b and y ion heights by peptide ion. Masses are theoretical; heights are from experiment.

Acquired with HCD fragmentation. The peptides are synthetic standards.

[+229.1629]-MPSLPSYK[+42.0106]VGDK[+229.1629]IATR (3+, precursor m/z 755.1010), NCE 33
175.119	2	y1
361.211	10	b1
409.276	8	y5 2+
658.380	2	b4
755.432	100	b5
803.462	3	y12 2+
952.046	7	y15 2+

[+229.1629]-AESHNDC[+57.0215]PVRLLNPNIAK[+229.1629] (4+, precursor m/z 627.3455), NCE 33
301.207	2	b1
327.674	10	b4 2+
376.276	43	y1
384.696	17	b5 2+
386.250	21	y5 2+
430.250	7	b2
442.209	27	b6 2+
447.313	100	y2
465.893	5	b10 3+
503.587	7	b11 3+
517.282	10	b3
522.224	13	b7 2+
541.282	9	b12 3+
560.397	36	y3
579.296	54	b13 3+
611.647	6	b14 3+
649.662	21	b15 3+
654.341	10	b4
674.440	9	y4
687.356	9	b16 3+
698.335	6	b10 2+
732.467	25	y11 2+
754.878	7	b11 2+
771.493	8	y5
811.420	16	b12 2+
868.441	82	b13 2+
883.411	7	b6
927.017	9	y14 2+
973.989	22	b15 2+

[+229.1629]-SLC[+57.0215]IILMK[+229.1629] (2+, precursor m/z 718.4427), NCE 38
317.202	68	b1
376.276	80	y1
430.286	45	b2
507.316	65	y2
590.317	100	b3
620.400	87	y3
703.401	94	b4
733.484	67	y4
816.485	94	b5
846.568	25	y5
929.569	57	b6
1006.599	33	y6
1060.610	18	b7
1119.683	15	y7